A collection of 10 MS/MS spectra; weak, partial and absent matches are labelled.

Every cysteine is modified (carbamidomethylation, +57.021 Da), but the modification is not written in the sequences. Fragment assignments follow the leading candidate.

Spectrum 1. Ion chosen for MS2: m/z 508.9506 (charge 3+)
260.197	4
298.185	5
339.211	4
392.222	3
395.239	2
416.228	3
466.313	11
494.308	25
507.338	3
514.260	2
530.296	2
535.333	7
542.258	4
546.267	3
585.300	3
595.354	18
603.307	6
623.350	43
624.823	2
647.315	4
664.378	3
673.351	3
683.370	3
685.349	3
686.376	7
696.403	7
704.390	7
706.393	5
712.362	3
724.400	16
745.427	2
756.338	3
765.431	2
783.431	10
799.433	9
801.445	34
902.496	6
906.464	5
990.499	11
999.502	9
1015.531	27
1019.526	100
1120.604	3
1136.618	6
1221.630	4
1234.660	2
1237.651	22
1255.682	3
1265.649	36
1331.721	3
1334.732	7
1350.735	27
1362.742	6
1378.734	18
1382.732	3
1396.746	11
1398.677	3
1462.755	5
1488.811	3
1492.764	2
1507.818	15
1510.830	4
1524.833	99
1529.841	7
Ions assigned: no assignments
Leading candidate: unassigned
Measured neutral mass: 1523.830 Da

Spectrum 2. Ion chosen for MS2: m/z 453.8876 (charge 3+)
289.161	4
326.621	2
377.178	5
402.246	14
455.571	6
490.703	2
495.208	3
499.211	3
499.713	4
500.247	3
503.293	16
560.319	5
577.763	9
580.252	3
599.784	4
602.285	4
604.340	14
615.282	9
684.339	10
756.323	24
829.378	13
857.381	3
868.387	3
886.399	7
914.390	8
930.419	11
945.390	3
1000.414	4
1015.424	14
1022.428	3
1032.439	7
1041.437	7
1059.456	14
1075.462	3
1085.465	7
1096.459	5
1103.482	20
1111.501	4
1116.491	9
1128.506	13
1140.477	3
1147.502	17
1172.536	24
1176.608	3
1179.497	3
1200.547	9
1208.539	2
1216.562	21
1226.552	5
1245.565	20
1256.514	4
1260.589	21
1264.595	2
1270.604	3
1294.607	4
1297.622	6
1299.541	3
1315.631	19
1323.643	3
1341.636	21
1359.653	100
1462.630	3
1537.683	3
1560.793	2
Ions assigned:
y3	289.161
y4	402.246
y5	503.293
y6	604.340
b7	756.323
y11	1147.502
y12	1260.589
p	1359.653
Leading candidate: VLATAFDTTLGGR and a calcium ion in place of two protons (+37.947 Da), position not fixed by the fragments, 0.90
Measured neutral mass: 1358.641 Da

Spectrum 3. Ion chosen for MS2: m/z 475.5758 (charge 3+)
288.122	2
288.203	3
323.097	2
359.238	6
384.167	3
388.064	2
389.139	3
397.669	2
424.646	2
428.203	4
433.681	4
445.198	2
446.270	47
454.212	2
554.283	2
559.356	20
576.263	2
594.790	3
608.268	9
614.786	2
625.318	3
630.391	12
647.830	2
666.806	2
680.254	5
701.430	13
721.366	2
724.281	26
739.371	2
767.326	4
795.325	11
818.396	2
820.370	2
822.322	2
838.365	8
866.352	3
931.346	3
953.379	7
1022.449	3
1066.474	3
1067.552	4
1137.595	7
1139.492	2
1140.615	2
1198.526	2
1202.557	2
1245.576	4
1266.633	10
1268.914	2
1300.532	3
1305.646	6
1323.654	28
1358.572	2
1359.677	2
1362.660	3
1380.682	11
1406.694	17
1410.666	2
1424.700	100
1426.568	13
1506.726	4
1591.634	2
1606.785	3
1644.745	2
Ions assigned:
b3	288.122
y2	288.203
y3	359.238
y4	446.270
y5	559.356
y12-17(2+)	625.318
y6	630.391
y7	701.430
b7	724.281
a8	767.326
b8	795.325
a9	838.365
b9	866.352
b11	1066.474
y11	1137.595
y12	1266.633
y13-18	1305.646
y13	1323.654
p	1424.700
Leading candidate: TGEAIVDAALSALR and a potassium ion in place of a proton (+37.956 Da), position not fixed by the fragments, 0.90
Measured neutral mass: 1423.706 Da

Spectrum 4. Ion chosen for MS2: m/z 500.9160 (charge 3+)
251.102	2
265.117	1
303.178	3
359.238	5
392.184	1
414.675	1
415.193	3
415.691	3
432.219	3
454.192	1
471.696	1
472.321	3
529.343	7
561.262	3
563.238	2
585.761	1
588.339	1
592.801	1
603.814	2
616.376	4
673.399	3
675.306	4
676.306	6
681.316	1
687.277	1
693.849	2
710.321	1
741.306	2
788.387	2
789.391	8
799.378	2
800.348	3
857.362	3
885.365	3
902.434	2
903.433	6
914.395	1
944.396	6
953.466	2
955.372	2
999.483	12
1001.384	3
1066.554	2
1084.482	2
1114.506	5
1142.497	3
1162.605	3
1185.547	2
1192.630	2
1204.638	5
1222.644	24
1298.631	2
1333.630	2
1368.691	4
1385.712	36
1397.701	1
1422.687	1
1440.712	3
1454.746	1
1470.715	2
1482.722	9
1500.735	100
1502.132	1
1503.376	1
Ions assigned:
a2	251.102
y3	359.238
y4	472.321
y5	529.343
y6	616.376
y7	673.399
b8	885.365
y9	953.466
y10	1066.554
a11	1114.506
b11	1142.497
y12-18	1204.638
y12	1222.644
y13-17	1368.691
y13	1385.712
p	1500.735
Leading candidate: DYGVLLEGSGLALR and a calcium ion in place of two protons (+37.947 Da), position not fixed by the fragments, 0.90
Measured neutral mass: 1499.726 Da

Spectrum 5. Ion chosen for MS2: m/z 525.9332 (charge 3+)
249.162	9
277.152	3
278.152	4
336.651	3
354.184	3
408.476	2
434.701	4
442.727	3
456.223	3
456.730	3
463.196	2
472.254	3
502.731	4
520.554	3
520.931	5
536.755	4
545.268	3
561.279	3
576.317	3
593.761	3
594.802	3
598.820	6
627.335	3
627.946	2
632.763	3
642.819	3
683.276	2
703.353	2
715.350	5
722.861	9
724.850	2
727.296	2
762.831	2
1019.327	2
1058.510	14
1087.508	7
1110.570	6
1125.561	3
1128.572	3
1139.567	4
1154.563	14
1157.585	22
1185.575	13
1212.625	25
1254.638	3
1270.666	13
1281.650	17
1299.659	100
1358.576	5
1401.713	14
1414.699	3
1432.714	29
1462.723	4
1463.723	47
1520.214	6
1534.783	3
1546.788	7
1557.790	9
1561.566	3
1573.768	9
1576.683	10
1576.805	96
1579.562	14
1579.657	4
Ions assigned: no assignments
Leading candidate: not identified
Measured neutral mass: 1574.778 Da

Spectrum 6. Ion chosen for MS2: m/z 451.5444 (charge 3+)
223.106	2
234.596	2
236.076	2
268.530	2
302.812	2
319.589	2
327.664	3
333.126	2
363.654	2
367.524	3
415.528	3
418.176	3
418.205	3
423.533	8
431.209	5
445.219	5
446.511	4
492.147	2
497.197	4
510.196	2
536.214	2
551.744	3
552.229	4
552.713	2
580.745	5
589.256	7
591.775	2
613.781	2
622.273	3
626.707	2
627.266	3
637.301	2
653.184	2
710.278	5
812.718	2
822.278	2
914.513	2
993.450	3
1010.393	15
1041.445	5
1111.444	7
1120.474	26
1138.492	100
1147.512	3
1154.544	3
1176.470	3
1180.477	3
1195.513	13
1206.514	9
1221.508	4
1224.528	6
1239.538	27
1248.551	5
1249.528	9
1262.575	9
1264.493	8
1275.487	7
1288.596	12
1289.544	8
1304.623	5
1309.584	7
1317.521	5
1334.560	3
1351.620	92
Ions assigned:
y5(2+)	327.664
y8	1041.445
y9-18	1120.474
y9	1138.492
b10	1206.514
y10-18	1221.508
y10	1239.538
Leading candidate: LTPEEEEILNK with a calcium ion in place of two protons (+37.947 Da) (unlocalised), 0.75
Measured neutral mass: 1351.611 Da

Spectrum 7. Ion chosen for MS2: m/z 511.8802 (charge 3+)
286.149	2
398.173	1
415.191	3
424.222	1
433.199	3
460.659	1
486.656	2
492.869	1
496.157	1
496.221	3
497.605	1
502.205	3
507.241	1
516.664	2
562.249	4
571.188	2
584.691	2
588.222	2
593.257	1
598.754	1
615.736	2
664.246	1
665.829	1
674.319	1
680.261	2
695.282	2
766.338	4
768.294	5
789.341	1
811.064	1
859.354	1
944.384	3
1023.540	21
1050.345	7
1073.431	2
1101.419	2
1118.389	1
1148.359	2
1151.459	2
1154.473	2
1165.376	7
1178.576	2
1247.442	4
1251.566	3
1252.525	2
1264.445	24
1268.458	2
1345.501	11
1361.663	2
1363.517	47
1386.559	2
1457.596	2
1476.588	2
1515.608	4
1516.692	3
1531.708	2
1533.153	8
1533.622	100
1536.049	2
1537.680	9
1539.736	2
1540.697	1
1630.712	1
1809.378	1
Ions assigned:
y2-18	286.149
y3-18	415.191
y3	433.199
y12(3+)	492.869
y8-18(2+)	516.664
y4	562.249
y6	766.338
b7	768.294
y8	1050.345
a10	1073.431
b10	1101.419
y9-17	1148.359
y9	1165.376
y10-17	1247.442
y10	1264.445
y11-18	1345.501
y11	1363.517
y12	1476.588
p	1533.622
Leading candidate: GLVVDMDGFEEER + a calcium ion in place of two protons (+37.947 Da) (site open), 0.90
Measured neutral mass: 1532.619 Da

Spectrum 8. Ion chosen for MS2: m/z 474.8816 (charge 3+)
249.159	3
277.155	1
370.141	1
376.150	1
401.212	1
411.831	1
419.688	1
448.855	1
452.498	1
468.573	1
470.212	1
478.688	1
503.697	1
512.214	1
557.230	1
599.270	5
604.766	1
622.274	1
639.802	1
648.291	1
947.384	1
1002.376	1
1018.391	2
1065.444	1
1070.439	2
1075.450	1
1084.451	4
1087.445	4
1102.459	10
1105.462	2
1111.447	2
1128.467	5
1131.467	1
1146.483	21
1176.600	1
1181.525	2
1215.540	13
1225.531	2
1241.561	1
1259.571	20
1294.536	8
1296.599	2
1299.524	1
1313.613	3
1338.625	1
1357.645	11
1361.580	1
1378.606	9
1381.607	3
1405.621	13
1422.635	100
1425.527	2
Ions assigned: no assignments
Leading candidate: no peptide assigned
Measured neutral mass: 1421.623 Da

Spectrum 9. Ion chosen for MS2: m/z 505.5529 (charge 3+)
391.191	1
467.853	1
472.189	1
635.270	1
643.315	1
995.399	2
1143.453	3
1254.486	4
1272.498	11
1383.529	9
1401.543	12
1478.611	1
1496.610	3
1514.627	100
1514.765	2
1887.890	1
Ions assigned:
y3	391.191
y12(3+)	467.853
b9	995.399
y10	1143.453
y11-18	1254.486
y11	1272.498
y12-18	1383.529
y12	1401.543
p	1514.627
Leading candidate: LEEAEKAADESER, carrying a potassium ion in place of a proton (+37.956 Da) at an undetermined site, 0.90
Measured neutral mass: 1513.637 Da

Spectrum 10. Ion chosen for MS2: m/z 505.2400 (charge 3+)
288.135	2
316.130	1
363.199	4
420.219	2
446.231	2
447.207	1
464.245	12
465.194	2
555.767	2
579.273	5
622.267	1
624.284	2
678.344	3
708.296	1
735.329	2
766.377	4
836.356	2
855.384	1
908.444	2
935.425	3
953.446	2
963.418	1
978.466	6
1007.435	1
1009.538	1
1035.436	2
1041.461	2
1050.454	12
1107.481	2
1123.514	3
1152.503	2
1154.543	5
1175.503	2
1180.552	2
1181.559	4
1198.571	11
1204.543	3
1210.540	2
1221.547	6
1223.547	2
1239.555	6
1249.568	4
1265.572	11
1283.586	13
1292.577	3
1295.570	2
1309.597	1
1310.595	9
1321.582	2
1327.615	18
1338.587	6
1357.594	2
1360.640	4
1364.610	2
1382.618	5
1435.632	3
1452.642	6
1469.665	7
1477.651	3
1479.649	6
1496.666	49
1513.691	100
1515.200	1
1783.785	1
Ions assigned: no assignments
Leading candidate: no confident match
Measured neutral mass: 1512.698 Da

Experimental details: Species of origin: Homo sapiens. Enzyme used for proteolysis: trypsin. The peptides were measured on Q Exactive. The peak lists were processed by MaxQuant, which moves fragments of known charge to their 1+ m/z.